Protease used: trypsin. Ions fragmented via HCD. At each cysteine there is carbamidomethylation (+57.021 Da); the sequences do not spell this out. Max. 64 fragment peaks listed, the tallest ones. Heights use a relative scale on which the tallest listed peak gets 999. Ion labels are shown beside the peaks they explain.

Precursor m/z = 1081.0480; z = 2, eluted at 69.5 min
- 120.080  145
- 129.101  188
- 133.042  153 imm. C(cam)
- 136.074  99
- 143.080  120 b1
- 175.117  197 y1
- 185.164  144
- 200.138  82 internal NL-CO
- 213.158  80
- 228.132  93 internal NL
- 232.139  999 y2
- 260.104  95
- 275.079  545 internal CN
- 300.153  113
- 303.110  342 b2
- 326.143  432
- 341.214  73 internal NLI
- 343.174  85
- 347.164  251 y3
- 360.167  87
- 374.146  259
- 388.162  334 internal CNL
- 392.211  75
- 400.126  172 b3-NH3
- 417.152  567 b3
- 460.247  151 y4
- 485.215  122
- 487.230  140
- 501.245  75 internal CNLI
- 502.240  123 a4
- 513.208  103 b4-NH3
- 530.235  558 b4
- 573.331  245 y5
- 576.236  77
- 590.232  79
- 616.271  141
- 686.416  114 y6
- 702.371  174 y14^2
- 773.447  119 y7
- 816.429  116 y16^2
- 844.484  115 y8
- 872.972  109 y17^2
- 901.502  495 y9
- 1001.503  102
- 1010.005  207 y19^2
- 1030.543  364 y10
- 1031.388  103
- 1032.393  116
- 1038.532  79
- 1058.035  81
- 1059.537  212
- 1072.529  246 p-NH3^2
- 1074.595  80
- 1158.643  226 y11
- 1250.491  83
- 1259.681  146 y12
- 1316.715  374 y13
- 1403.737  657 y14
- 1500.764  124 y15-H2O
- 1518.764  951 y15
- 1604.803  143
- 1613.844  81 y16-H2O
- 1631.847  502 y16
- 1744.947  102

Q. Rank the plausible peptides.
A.
1. [+43.0058]-VCNLIDSGTKEGASILLDGR [99%]